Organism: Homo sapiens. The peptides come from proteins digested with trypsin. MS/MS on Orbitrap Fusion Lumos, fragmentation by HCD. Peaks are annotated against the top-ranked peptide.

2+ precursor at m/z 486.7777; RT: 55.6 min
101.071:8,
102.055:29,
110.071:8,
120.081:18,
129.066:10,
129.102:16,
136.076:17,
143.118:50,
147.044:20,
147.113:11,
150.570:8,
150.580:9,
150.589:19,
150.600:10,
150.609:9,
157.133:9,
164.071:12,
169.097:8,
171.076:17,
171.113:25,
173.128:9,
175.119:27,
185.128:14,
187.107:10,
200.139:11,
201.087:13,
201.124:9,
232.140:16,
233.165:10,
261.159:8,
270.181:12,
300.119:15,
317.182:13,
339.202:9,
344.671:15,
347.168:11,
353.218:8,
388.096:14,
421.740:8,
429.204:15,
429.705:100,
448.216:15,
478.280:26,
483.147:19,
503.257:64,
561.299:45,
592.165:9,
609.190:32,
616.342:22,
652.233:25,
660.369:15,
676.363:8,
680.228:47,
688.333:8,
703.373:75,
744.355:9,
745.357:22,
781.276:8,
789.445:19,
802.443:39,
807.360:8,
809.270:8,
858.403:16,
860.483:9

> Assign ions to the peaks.
175.119 y1 +R | 347.168 y3 +GD | 503.257 y5 +GV | 616.342 y6 +L | 703.373 y7 +S | 802.443 y8 +V | 171.113 b2 +GI | 270.181 b3 +V | 429.204 y4-NH3 | 339.202 b4-H2O | 143.118 a2

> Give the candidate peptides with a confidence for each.
1. GIVSLGVGDR	0.99

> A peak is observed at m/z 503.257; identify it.
m/z: 503.257 | Ion: y5 | Description: the last 5 residues (GVGDR), charge 1+

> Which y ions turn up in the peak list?
y1, y3, y5, y6, y7 and y8.